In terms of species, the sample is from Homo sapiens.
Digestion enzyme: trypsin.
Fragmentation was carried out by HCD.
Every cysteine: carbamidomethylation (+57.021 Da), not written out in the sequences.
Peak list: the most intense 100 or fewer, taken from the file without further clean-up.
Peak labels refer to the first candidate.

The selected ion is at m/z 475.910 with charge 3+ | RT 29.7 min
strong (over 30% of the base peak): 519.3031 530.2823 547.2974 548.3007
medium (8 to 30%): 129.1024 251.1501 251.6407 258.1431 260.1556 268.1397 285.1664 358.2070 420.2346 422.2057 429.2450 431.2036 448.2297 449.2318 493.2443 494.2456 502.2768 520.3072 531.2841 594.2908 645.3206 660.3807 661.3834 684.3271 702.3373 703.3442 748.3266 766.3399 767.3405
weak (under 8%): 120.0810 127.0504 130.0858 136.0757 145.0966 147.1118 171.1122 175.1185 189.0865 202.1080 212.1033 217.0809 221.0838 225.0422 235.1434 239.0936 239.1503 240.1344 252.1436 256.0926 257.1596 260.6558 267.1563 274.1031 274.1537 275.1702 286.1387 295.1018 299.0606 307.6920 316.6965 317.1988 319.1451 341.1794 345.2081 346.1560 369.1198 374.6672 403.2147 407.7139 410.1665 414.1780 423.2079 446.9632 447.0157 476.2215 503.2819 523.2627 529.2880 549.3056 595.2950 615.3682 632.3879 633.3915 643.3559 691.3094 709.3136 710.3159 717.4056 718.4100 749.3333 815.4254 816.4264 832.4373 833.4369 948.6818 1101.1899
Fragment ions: 147.1118 (y1 +K); 275.1702 (y2 +Q); 422.2057 (y3 +M(ox)); 493.2443 (y4 +A); 594.2908 (y5 +T); 709.3136 (y6 +D); 766.3399 (y7 +G); 285.1664 (b2 +QR); 448.2297 (b3 +Y); 547.2974 (b4 +V); 274.1537 (b4++); 660.3807 (b5 +L); 717.4056 (b6 +G); 832.4373 (b7 +D); 129.1024 (y1-H2O); 130.0858 (y1-NH3); 257.1596 (y2-H2O); 258.1431 (y2-NH3); 358.2070 (y3-CH4SO); 429.2450 (y4-CH4SO); 645.3206 (y6-CH4SO); 691.3094 (y6-H2O); 346.1560 (y6-H2O++); 702.3373 (y7-CH4SO); 748.3266 (y7-H2O); 374.6672 (y7-H2O++); 815.4254 (y8-CH4SO); 267.1563 (b2-H2O); 268.1397 (b2-NH3); 431.2036 (b3-NH3); 529.2880 (b4-H2O); 643.3559 (b5-NH3); 407.7139 (b7-H2O++); 420.2346 (a3); 519.3031 (a4); 632.3879 (a5); 171.1122 (internal LG); 189.0865 (internal DT-CO); 217.0809 (internal DT); 256.0926 (internal GDT-H2O); 274.1031 (internal GDT); 286.1387 (internal LGD); 136.0757 (imm. Y); 423.2079 (y3 iso1); 449.2318 (b3 iso1); 494.2456 (y4 iso1); 520.3072 (a4 iso1); 548.3007 (b4 iso1); 549.3056 (b4 iso2); 595.2950 (y5 iso1); 633.3915 (a5 iso1); 661.3834 (b5 iso1); 703.3442 (y7-CH4SO iso1); 710.3159 (y6 iso1); 749.3333 (y7-H2O iso1); 767.3405 (y7 iso1); 833.4369 (b7 iso1)
Interpretation: QRYVLGDTAM(ox)QK (prob. 0.99)
Modifications: oxidation on M10
Intensity explained: 74%
Taxon: Homo sapiens
Order not fixed by the main ion series: Q1-R2